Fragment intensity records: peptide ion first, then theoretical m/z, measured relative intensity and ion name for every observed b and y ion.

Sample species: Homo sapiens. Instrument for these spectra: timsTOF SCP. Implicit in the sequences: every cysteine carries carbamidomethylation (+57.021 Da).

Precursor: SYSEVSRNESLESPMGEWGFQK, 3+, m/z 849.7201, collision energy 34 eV
275.171 58 y2
479.261 56 y4
526.736 63 b9++
540.253 58 y9++
566.246 66 b5
570.252 54 b10++
583.769 82 y10++
626.794 61 b11++
734.831 54 b13++
783.358 100 b14++
848.878 52 b15++
851.405 32 y7
1079.498 28 y9
1149.029 54 y20++
1166.530 41 y10
1381.623 42 b12

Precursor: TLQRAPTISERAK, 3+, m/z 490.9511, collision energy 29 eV
295.666 55 y5++
334.198 71 b6++
484.780 44 b9++
503.294 46 y4
564.828 41 y10++
590.326 40 y5
627.352 35 b11++
628.857 100 y11++
685.399 10 y12++
703.410 29 y6
768.436 24 b7
804.457 60 y7

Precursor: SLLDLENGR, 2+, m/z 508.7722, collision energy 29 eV
314.207 32 b3
346.183 85 y3
475.226 72 y4
542.318 48 b5
588.310 83 y5
703.337 87 y6
816.421 100 y7

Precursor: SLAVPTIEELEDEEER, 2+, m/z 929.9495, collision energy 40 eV
272.160 100 b3
371.229 88 b4
468.282 36 b5
562.247 56 y4
677.274 60 y5
682.413 31 b7
806.316 38 y6
919.400 47 y7
1048.443 58 y8
1177.485 45 y9
1290.570 6 y10
1488.670 44 y12

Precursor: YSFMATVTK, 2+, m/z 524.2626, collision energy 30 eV
248.160 34 y2
347.229 42 y3
398.171 49 b3
448.277 68 y4
519.314 78 y5
650.354 100 y6
797.423 53 y7
884.455 55 y8

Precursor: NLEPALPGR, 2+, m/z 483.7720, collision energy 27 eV
228.134 45 b2
329.193 21 y3
357.177 39 b3
442.277 22 y4
454.230 14 b4
513.314 34 y5
525.267 14 b5
610.367 100 y6
739.410 22 y7

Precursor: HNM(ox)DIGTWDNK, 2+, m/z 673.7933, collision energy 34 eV
252.109 53 b2
261.156 59 y2
376.183 81 y3
514.171 72 b4
562.262 95 y4
627.255 47 b5
663.310 100 y5
684.277 69 b6
720.331 53 y6
785.325 91 b7
833.415 85 y7
948.442 24 y8
971.404 37 b8
1086.431 41 b9
1095.478 83 y9
1200.474 9 b10
1209.521 78 y10

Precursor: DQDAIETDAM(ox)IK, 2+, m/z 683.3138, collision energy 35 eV
244.093 17 b2
359.120 80 b3
430.157 46 b4
478.269 42 y4
593.296 30 y5
694.344 42 y6
773.331 28 b7
823.387 100 y7
936.471 36 y8
959.395 23 b9
1007.508 40 y9
1122.535 33 y10

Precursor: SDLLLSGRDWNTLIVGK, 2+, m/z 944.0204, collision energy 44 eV
303.203 100 y3
316.150 59 b3
416.287 98 y4
429.234 62 b4
629.350 68 b6
1045.568 39 y9

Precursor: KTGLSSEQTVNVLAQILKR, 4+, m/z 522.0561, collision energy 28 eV
230.150 75 b2
329.224 100 y5++
364.742 89 y6++
400.255 45 b4
416.214 87 b8++
416.298 82 y3
421.285 57 y7++
470.819 98 y8++
487.287 34 b5
527.840 96 y9++
529.382 60 y4
574.320 52 b6
577.374 60 y10++
627.898 74 y11++
657.441 61 y5
691.928 59 y12++
703.362 50 b7
728.478 74 y6
756.449 7 y13++
831.421 46 b8
841.562 48 y7
940.630 42 y8
1054.673 29 y9

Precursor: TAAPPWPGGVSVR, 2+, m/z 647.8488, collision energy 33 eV
244.129 32 b3
341.182 48 b4
361.219 40 y3
460.288 39 y4
517.309 25 y5
574.331 61 y6
624.314 46 b6
671.383 100 y7
778.388 24 b8
857.463 28 y8
954.516 94 y9
1051.568 41 y10
1122.605 37 y11

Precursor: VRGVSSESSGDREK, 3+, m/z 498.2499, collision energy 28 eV
346.172 88 y6++
358.190 94 b7++
389.688 100 y7++
412.267 48 b4
432.257 48 y3
497.725 51 y9++
499.299 60 b5
547.283 66 y4
586.331 45 b6
604.305 41 y5
691.337 45 y6
715.373 55 b7
778.369 34 y7
802.405 26 b8